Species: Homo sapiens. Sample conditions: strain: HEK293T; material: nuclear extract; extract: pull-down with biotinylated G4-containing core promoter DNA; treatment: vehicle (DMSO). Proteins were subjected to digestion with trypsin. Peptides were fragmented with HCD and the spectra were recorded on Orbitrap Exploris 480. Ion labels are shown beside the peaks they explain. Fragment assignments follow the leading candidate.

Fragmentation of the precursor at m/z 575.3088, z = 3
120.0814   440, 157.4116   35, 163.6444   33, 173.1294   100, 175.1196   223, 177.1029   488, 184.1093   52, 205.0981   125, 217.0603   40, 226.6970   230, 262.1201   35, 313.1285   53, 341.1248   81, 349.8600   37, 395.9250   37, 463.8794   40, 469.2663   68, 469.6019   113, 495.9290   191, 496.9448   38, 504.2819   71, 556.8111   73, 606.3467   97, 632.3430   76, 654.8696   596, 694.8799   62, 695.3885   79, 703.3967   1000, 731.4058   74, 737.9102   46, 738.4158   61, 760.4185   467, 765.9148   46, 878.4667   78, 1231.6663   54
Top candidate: unassigned
Observed mass: 1722.905 Da